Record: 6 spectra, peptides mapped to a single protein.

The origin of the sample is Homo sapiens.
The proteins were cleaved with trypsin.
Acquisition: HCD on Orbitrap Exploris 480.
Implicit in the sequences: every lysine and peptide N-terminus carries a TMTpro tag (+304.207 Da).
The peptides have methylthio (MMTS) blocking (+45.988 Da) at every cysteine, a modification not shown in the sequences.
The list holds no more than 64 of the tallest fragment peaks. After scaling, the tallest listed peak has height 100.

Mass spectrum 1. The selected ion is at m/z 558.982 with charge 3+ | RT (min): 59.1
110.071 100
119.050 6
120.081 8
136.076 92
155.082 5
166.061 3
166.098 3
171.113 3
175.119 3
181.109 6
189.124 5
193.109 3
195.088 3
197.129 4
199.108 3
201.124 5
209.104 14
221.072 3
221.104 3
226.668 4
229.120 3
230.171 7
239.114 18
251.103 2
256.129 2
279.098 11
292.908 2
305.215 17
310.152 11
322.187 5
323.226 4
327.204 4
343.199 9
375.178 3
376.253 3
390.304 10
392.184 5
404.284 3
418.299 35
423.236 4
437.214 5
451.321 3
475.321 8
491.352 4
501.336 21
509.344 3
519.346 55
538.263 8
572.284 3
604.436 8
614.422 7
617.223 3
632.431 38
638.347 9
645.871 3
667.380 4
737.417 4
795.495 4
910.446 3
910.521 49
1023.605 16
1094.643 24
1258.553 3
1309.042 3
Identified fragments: 110.071: imm. H; 136.076: imm. Y; 155.082: int. PG; 171.113: y2-H2O; 181.109: int. AH-CO; 189.124: y2; 199.108: int. TP; 201.124: int. DI-CO; 209.104: int. AH; 221.104: int. HT-H2O; 229.120: int. DI; 239.114: int. HT; 251.103: int. YD-CO; 256.129: int. TPG; 279.098: int. YD; 305.215: whole tag; 310.152: int. AHT; 322.187: int. IAH; 343.199: y4; 390.304: a1; 392.184: int. LYD; 418.299: b1; 423.236: int. IAHT; 437.214: int. DIAH; 491.352: a2; 501.336: b2-H2O; 519.346: b2; 604.436: a3; 614.422: b3-H2O; 632.431: b3; 795.495: b4; 910.521: b5; 1023.605: b6; 1094.643: b7
ID: LTLYDIAHTPGVA
How sure: very strong, 99%

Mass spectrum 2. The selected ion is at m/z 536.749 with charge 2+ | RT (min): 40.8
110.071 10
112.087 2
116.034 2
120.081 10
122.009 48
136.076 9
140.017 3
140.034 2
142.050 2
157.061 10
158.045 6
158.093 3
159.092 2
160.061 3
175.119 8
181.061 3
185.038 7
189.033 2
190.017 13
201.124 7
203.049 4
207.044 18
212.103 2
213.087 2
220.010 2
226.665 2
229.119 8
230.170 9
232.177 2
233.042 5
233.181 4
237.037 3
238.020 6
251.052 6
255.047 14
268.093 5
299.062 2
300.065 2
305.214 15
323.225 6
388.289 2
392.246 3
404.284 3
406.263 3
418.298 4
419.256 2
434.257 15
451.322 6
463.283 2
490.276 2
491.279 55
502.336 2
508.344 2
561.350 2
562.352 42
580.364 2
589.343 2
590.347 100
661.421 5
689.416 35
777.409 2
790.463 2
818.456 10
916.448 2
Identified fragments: 201.124: int. VE-CO; 229.119: int. VE; 237.037: y2-H2O; 255.047: y2; 305.214: whole tag; 406.263: a1; 434.257: b1; 463.283: a2; 491.279: b2; 562.352: a3; 590.347: b3; 661.421: a4; 689.416: b4; 790.463: a5; 818.456: b5
ID: EGVVECS
How sure: strong, 85%

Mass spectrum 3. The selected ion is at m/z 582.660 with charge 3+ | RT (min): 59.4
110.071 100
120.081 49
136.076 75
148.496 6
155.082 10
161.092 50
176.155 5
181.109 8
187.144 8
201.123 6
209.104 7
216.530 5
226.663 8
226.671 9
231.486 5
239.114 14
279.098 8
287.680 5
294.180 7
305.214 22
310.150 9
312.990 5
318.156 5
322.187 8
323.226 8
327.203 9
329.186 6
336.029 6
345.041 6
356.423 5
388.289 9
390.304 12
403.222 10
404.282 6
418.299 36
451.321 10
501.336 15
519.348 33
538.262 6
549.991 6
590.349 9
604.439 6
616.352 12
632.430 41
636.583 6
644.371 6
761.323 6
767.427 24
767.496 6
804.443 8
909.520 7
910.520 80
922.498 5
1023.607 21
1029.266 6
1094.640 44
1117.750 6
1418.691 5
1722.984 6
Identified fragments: 110.071: imm. H; 136.076: imm. Y; 155.082: int. PG; 161.092: y2; 181.109: int. AH-CO; 209.104: int. AH; 239.114: int. HT; 279.098: int. YD; 305.214: whole tag; 310.150: int. AHT; 322.187: int. IAH; 390.304: a1; 418.299: b1; 501.336: b2-H2O; 519.348: b2; 604.439: a3; 616.352: b8++; 632.430: b3; 910.520: b5; 1023.607: b6; 1094.640: b7
ID: LTLYDIAHTPGVAA
How sure: very strong, 99%

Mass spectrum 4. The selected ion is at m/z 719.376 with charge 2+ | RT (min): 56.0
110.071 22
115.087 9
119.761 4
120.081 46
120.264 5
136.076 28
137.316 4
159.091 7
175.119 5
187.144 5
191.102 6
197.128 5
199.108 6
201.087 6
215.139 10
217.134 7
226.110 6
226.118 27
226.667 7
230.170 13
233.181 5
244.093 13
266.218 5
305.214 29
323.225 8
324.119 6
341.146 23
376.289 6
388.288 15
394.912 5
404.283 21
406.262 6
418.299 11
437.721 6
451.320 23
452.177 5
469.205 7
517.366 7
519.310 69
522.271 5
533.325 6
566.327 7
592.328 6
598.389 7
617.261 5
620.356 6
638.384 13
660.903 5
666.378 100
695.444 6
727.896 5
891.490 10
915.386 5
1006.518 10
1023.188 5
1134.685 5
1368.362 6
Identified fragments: 120.081: imm. F; 191.102: y2; 305.214: whole tag; 341.146: int. PQD; 376.289: a1; 404.283: b1; 469.205: int. PQDQ; 519.310: b2; 638.384: a3; 666.378: b3; 891.490: b5; 1006.518: b6
ID: VDFPQDQLTA
How sure: very strong, 99%

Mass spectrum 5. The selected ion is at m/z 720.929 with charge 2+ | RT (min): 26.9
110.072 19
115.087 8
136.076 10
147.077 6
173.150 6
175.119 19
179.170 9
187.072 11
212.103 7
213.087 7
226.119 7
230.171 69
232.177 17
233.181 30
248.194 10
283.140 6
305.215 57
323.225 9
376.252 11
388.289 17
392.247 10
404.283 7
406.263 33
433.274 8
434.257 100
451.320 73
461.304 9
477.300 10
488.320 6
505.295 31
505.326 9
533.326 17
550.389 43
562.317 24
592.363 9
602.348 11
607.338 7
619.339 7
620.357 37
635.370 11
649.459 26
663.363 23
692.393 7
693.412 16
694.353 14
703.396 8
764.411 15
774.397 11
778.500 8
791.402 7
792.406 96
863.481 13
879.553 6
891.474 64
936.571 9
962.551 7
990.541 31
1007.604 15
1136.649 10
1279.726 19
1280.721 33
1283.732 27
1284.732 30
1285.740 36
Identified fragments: 305.215: whole tag; 406.263: a1; 434.257: b1; 451.320: y1; 477.300: a2; 505.295: b2; 550.389: y2; 562.317: b3; 635.370: a4; 649.459: y3; 663.363: b4; 764.411: a5; 774.397: b5-H2O; 778.500: y4; 792.406: b5; 863.481: a6; 879.553: y5; 891.474: b6; 936.571: y6; 962.551: a7; 990.541: b7; 1007.604: y7
ID: EAGTEVVK
How sure: very strong, 99%

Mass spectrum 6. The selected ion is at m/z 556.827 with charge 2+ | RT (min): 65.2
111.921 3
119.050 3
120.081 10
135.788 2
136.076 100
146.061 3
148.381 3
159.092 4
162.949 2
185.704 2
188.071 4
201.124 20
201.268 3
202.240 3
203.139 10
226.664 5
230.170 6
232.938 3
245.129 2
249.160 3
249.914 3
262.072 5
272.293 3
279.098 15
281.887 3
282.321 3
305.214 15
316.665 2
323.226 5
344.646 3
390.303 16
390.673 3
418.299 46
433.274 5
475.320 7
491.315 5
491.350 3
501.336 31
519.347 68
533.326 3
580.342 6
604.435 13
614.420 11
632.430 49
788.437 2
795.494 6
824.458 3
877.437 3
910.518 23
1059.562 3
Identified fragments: 136.076: imm. Y; 203.139: y2; 279.098: int. YD; 305.214: whole tag; 390.303: a1; 418.299: b1; 491.350: a2; 501.336: b2-H2O; 519.347: b2; 604.435: a3; 614.420: b3-H2O; 632.430: b3; 795.494: b4; 910.518: b5
ID: LTLYDIA
How sure: strong, 90%

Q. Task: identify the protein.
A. Malate dehydrogenase, mitochondrial (MDH2, P40926).

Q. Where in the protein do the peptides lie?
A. LTLYDIA (53-59), LTLYDIAHTPGVA (53-65), LTLYDIAHTPGVAA (53-66), VDFPQDQLTA (216-225), EAGTEVVK (232-239), EGVVECS (270-276).

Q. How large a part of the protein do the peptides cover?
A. The peptides cover 39 of the 338 residues, i.e. 12%.